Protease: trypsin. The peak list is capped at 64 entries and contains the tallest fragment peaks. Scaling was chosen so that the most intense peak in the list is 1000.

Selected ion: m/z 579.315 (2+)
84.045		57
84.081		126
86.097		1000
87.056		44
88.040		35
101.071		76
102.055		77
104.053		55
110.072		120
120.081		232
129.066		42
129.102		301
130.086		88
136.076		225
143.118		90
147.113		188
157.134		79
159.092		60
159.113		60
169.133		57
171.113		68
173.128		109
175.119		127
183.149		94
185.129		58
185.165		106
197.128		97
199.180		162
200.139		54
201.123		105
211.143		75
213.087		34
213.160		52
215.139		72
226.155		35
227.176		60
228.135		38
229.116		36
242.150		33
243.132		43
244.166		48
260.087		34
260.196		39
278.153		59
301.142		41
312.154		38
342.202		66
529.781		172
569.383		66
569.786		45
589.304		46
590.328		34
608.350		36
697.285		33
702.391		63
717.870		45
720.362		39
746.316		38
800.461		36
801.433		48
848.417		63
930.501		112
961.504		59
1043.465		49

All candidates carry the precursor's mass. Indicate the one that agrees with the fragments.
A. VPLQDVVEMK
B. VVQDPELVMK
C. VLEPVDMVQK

Option A, VPLQDVVEMK.

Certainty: 99%
Explained peaks:
y1	147.113
y2	278.153
y6	720.362
y7	848.417
y8	961.504
y9++	529.781
b2	197.128
y1-H2O	129.102
y1-NH3	130.086
a2	169.133
imm. E-H2O	84.045
imm. K-NH3	84.081
imm. L/I	86.097
imm. D	88.040
imm. Q	101.071
imm. E	102.055
imm. M	104.053